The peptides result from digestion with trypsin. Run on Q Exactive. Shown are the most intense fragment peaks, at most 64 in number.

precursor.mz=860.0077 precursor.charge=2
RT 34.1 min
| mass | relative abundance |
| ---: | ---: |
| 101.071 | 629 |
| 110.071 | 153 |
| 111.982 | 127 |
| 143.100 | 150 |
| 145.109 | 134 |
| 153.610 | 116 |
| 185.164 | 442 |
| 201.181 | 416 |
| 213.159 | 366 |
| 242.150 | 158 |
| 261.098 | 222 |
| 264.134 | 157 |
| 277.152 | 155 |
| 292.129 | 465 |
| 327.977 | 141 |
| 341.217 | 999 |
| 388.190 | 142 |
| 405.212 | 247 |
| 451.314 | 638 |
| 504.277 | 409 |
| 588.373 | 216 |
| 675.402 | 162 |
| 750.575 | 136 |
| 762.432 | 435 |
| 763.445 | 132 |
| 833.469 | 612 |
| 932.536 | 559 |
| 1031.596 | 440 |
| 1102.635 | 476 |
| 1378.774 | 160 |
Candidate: VIQYLAVVASSHK(itraq8)
Confidence: 99%
Modifications: an iTRAQ 8-plex tag on K13
Calculated mass: 1718.0034 Da
Error: -1.5 ppm
Cleavages seen: 11 of 12
Precursor neutral mass: 1718.001 Da
What each peak is: 101.071 is immonium Q | 110.071 is immonium H | 185.164 is a2+ | 213.159 is b2+ | 242.150 is internal IQ | 277.152 is internal YL | 341.217 is b3+ | 405.212 is internal IQY | 451.314 is y1+ | 504.277 is b4+ | 588.373 is y2+ | 675.402 is y3+ | 762.432 is y4+ | 833.469 is y5+ | 932.536 is y6+ | 1031.596 is y7+ | 1102.635 is y8+ | 1378.774 is y10+